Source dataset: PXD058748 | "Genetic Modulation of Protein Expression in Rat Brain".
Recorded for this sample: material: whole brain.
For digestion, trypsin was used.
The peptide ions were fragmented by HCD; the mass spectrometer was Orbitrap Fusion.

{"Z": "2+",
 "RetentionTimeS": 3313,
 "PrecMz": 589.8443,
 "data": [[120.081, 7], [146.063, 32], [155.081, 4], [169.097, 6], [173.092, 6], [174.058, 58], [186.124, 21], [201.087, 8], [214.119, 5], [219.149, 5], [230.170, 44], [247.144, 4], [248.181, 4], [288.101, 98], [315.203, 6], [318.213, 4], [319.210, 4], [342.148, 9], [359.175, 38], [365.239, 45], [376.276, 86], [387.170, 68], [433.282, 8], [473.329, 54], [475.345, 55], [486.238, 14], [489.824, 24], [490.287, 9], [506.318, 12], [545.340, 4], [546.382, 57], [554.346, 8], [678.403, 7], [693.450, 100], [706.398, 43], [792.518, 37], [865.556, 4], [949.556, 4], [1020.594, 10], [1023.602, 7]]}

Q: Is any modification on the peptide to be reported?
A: Yes, specifically acetylation on the N-terminus and a TMT 6/10/11-plex tag on K8.

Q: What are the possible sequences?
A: [+42.0106]-MNVVFAVK[+229.1629] [confident]

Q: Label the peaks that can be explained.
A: 693.45 y4+; 288.10 b2+; 376.28 y1+; 387.17 b3+; 174.06 b1+; 546.38 y3+; 475.35 y2+; 230.17 tag ion; 359.18 a3+; 792.52 y5+; 146.06 a1+; 186.12 internal-NV-CO; 486.24 b4+; 120.08 F immonium; 219.15 internal-VF-CO; 214.12 internal-NV; 247.14 internal-VF